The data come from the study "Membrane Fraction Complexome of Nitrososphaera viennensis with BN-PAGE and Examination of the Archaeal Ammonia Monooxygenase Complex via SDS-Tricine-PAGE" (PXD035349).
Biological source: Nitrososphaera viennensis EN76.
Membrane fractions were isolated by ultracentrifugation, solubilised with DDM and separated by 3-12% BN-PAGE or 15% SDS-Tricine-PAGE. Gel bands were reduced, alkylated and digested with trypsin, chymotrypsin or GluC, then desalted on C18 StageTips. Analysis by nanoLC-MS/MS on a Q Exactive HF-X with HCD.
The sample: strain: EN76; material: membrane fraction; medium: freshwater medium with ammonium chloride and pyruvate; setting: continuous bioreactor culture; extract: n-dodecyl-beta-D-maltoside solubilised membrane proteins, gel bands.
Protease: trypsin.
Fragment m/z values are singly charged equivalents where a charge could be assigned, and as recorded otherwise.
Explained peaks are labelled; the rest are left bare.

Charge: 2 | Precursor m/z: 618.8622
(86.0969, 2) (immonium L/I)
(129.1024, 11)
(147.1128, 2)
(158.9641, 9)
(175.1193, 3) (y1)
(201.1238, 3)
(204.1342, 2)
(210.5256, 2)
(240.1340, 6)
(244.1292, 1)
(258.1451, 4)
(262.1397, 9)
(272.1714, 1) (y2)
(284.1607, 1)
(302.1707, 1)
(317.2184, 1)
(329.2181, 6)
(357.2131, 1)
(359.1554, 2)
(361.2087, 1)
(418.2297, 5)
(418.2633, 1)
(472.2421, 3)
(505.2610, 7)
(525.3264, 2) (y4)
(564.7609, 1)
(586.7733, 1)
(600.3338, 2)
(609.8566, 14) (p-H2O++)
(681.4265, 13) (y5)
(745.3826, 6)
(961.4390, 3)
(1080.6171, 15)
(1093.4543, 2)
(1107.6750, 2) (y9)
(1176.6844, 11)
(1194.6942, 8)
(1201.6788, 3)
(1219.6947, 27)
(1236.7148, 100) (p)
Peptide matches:
1. EIVVDRPRPR (prob. 0.90)
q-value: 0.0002 | Source protein: ABC uptake transporter, ATP-binding protein (NVIE_024160, A0A060HT69) | Position in protein: 243-252 | Species: Nitrososphaera viennensis | Neutral mass: 1235.710 Da